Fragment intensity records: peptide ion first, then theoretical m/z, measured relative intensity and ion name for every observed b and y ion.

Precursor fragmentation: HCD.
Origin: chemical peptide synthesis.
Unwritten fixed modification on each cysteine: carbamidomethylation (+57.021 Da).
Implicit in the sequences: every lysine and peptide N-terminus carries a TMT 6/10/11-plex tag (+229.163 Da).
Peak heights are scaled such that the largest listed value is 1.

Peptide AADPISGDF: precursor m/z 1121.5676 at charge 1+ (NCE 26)
mz 301.207 abund 0.050 b1
mz 372.244 abund 0.060 b2
mz 487.271 abund 1.000 b3
mz 584.324 abund 0.030 b4
mz 635.304 abund 0.090 y6
mz 697.408 abund 0.160 b5
mz 750.330 abund 0.010 y7
mz 784.440 abund 0.090 b6
mz 841.462 abund 0.050 b7
mz 956.489 abund 0.270 b8

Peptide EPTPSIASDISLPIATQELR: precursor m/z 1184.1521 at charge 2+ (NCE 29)
mz 359.213 abund 1.000 b1
mz 557.313 abund 0.333 b3
mz 927.526 abund 0.500 y8
mz 1127.578 abund 0.500 b9
mz 1240.726 abund 0.500 y11
mz 1440.778 abund 0.167 b12
mz 1442.785 abund 0.167 y13
mz 1513.822 abund 0.167 y14
mz 1810.991 abund 0.333 y17

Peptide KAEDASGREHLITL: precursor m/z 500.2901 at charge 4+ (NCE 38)
mz 132.102 abund 0.100 y1
mz 233.150 abund 0.200 y2
mz 294.218 abund 0.030 b1++
mz 329.736 abund 0.010 b2++
mz 394.258 abund 0.040 b3++
mz 425.247 abund 0.040 b8+++
mz 451.771 abund 0.200 b4++
mz 468.261 abund 0.130 b9+++
mz 487.290 abund 0.020 b5++
mz 513.291 abund 0.010 y9++
mz 513.948 abund 1.000 b10+++
mz 551.642 abund 0.390 b11+++
mz 559.316 abund 0.020 b7++
mz 589.337 abund 0.090 b12+++
mz 623.019 abund 0.010 b13+++
mz 637.367 abund 0.020 b8++
mz 701.888 abund 0.030 b9++
mz 770.418 abund 0.130 b10++
mz 826.960 abund 0.030 b11++
mz 902.535 abund 0.010 b4

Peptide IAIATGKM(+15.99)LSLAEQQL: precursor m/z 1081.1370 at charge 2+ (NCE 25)
mz 260.160 abund 0.090 y2
mz 343.254 abund 0.300 b1
mz 388.219 abund 0.100 y3
mz 414.291 abund 0.220 b2
mz 517.262 abund 0.040 y4
mz 527.375 abund 0.330 b3
mz 588.299 abund 0.080 y5
mz 598.413 abund 0.220 b4
mz 630.891 abund 0.030 b8++
mz 687.433 abund 0.110 b9++
mz 699.460 abund 0.140 b5
mz 701.383 abund 0.050 y6
mz 730.949 abund 0.110 b10++
mz 756.482 abund 0.030 b6
mz 787.491 abund 0.270 b11++
mz 788.415 abund 0.060 y7
mz 823.010 abund 0.370 b12++
mz 887.531 abund 0.520 b13++
mz 901.499 abund 0.030 y8
mz 910.013 abund 0.020 y15++
mz 951.560 abund 0.730 b14++
mz 1015.590 abund 1.000 b15++
mz 1113.740 abund 0.070 b7
mz 1260.775 abund 0.030 b8
mz 1373.859 abund 0.050 b9
mz 1405.792 abund 0.010 y10
mz 1460.891 abund 0.030 b10
mz 1462.814 abund 0.040 y11
mz 1573.975 abund 0.040 b11
mz 1634.898 abund 0.050 y13
mz 1645.012 abund 0.030 b12
mz 1747.983 abund 0.010 y14
mz 1774.055 abund 0.030 b13
mz 1819.020 abund 0.020 y15